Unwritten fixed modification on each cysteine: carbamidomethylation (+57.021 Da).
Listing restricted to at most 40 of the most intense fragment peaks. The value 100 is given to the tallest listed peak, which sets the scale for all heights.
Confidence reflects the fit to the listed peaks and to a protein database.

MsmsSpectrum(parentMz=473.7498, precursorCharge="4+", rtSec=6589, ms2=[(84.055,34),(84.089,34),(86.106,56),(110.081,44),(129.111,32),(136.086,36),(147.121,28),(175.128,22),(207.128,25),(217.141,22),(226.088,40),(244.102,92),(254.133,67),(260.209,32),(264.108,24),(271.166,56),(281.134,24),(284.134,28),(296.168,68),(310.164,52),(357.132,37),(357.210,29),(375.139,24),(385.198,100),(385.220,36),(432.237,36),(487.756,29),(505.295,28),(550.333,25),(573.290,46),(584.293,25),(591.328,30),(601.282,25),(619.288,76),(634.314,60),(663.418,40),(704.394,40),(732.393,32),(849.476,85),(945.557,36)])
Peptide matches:
1. NRNPHLNQNGIENMLK, probability 90%
Theoretical neutral mass: 1890.9483 Da | Backbone bonds with an ion: 9 of 15 | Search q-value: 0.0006 | Neutral mass: 1890.970 Da
Annotated peaks:
- y2, 260.209
- y4, 505.295
- y5, 634.314
- b2++, 136.086
- b3, 385.198
- b5, 619.288
- b5++, 310.164
- b6, 732.393
- b8++, 487.756
- b10++, 573.290
- b2-NH3, 254.133
- b5-H2O, 601.282
- a3, 357.210
- a6, 704.394
- int. ENM-H2O, 357.132
- int. ENM, 375.139

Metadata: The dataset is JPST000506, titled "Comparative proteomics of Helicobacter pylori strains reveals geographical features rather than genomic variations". Sample conditions: organism: Helicobacter pylori. Cleavage enzyme: trypsin.